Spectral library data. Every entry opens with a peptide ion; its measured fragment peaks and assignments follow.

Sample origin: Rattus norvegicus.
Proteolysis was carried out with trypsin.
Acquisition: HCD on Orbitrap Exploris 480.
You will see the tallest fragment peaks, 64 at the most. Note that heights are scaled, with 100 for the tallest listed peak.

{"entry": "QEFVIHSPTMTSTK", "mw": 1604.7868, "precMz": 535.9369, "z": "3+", "peaks": [[110.0713, 33, "imm H"], [120.0808, 89, "imm F"], [129.1024, 11, "y1-H2O"], [130.0865, 6, "y1-NH3"], [147.1128, 10, "y1"], [166.0617, 5], [185.1652, 4], [186.0889, 4], [195.0759, 5], [201.1231, 17], [213.0865, 6], [219.1499, 7], [225.0971, 4, "internal HS"], [229.1181, 37], [230.1182, 8], [241.0828, 6, "b2-NH3"], [249.1226, 32, "internal EF-CO"], [251.1517, 9, "internal IH"], [258.1087, 4, "b2"], [261.1556, 8], [277.1176, 20, "internal EF"], [316.6538, 14], [338.1820, 5, "internal IHS"], [342.2031, 5], [365.1796, 100], [368.6930, 14, "b6-H2O^2+"], [374.2431, 4], [383.1945, 8, "y7^2+"], [388.1512, 6, "b3-NH3"], [398.2105, 5], [412.2110, 5, "b7-H2O^2+"], [436.2432, 8, "y4"], [459.2227, 3], [461.2705, 5], [486.2336, 18, "b4-H2O"], [487.2279, 6, "b4-NH3"], [495.2379, 21, "y9^2+"], [518.2569, 4], [523.9276, 17], [524.2596, 19], [529.9332, 16, "parent-H2O^3+"], [542.7806, 8, "y10-H2O^2+"], [551.7830, 11, "y10^2+"], [567.2845, 8, "y5"], [584.3279, 4], [599.3178, 10, "b5-H2O"], [601.3156, 13, "y11^2+"], [608.3428, 9], [618.2977, 3], [632.2981, 24], [633.3094, 6], [665.8442, 5, "y12-H2O^2+"], [668.3332, 6, "y6"], [674.8539, 9, "y12^2+"], [729.3527, 70], [736.3915, 4, "b6-H2O"], [765.3795, 33, "y7"], [793.4197, 43], [852.4092, 27, "y8"], [853.4235, 12], [922.4675, 11], [989.4801, 9, "y9"], [990.4662, 4], [1102.5656, 4, "y10"]]}
Confidence: very strong, 99%

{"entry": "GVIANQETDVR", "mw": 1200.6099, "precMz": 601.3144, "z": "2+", "peaks": [[110.0713, 11], [129.1023, 45, "a2"], [130.0864, 5], [136.0757, 3], [147.1129, 13], [155.0810, 9], [157.0973, 19, "b2"], [157.1338, 8, "internal IA-CO"], [173.0920, 35], [175.1188, 15, "y1"], [185.1291, 8, "internal IA"], [186.0881, 4, "internal AN"], [189.0871, 3], [195.0889, 3], [201.0870, 41], [225.1586, 7], [231.0981, 3, "internal ET"], [243.1092, 4, "internal NQ"], [260.1973, 4], [270.1815, 40, "b3"], [270.2173, 3], [272.1236, 7], [274.1872, 48, "y2"], [299.1721, 4, "internal IAN"], [313.2245, 4, "a4"], [325.1526, 3], [341.2200, 9, "b4"], [389.2151, 5, "y3"], [413.6887, 4], [414.1834, 3], [431.2097, 5, "y7^2+"], [483.2310, 3], [490.2613, 15, "y4"], [491.7406, 4], [492.2490, 3], [515.2513, 3], [523.2691, 7, "y9^2+"], [551.3198, 6], [568.7620, 3], [583.3029, 5], [591.7512, 3], [619.3043, 32, "y5"], [698.3491, 3], [699.3594, 4], [730.3336, 7, "y6-NH3"], [736.4095, 4], [747.3611, 25, "y6"], [799.4097, 5], [800.4013, 13], [844.3775, 8, "y7-NH3"], [861.4055, 70, "y7"], [865.4492, 5], [884.5339, 4], [901.4114, 3], [911.4410, 4], [915.4209, 9, "y8-NH3"], [929.4465, 7], [932.4430, 100, "y8"], [936.4863, 13], [943.4258, 4], [999.4764, 5], [1000.4837, 23], [1028.5082, 4, "y9-NH3"], [1045.5294, 24, "y9"]]}
Confidence: very strong, 99%

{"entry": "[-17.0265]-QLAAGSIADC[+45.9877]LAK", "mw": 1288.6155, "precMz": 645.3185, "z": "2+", "peaks": [[120.0809, 91], [129.1028, 12, "y1-H2O"], [130.0861, 11, "y1-NH3"], [136.0760, 15], [143.0815, 11], [147.1129, 28, "y1"], [155.0813, 16], [171.1130, 11], [171.1492, 25], [173.0563, 10], [197.1281, 12, "a2"], [199.1441, 20], [207.1130, 22, "b2-H2O"], [216.0973, 11, "internal AGS"], [218.1501, 17, "y2"], [228.1343, 19], [230.0767, 10], [235.1080, 23], [258.1457, 13, "internal GSI"], [268.1654, 39, "a3"], [276.1564, 15], [286.1396, 29], [296.1604, 88, "b3"], [339.2047, 12, "a4"], [348.1924, 11], [357.1743, 10], [367.1980, 33, "b4"], [372.1474, 11], [389.2404, 16], [424.2190, 21, "b5"], [460.2770, 30], [471.2170, 14], [480.2249, 17], [485.2339, 13], [493.2414, 25, "b6-H2O"], [539.2795, 11], [543.2402, 10], [556.3159, 12], [567.2779, 27], [570.2859, 11], [584.3040, 37], [595.2563, 24, "y5"], [607.3452, 65], [666.2943, 75, "y6"], [683.3741, 29], [690.3107, 12], [706.4135, 47], [779.3790, 38, "y7"], [806.3339, 10], [831.4615, 19], [853.4860, 18], [866.4108, 33, "y8"], [888.3770, 12], [905.4078, 33], [910.5024, 21], [923.4328, 100, "y9"], [944.5422, 17], [967.5243, 28], [994.4689, 16, "y10"], [1021.5936, 10], [1057.6332, 13], [1082.5526, 26], [1139.5751, 67], [1252.6494, 12]]}
Confidence: very strong, 99%